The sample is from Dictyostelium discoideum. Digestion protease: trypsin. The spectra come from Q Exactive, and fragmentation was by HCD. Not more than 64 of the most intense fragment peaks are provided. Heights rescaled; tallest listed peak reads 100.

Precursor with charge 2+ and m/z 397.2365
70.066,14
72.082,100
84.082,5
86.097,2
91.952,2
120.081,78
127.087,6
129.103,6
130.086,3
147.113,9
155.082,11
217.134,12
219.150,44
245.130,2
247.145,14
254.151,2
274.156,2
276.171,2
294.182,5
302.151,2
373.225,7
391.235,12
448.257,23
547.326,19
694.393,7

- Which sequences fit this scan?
  VFVGPFK
Probability: 99%

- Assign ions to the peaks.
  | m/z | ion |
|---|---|
| 147.113 | y(1) |
| 294.182 | y(2) |
| 391.235 | y(3) |
| 448.257 | y(4) |
| 547.326 | y(5) |
| 694.393 | y(6) |
| 247.145 | b(2) |
| 129.103 | y(1)-H2O |
| 130.086 | y(1)-NH3 |
| 276.171 | y(2)-H2O |
| 373.225 | y(3)-H2O |
| 219.150 | a(2) |
| 127.087 | int. GP-CO |
| 155.082 | int. GP |
| 217.134 | int. PF-CO |
| 245.130 | int. PF |
| 254.151 | int. VGP |
| 302.151 | int. GPF |
| 70.066 | immonium P |
| 72.082 | immonium V |
| 84.082 | immonium K-NH3 |
| 120.081 | immonium F |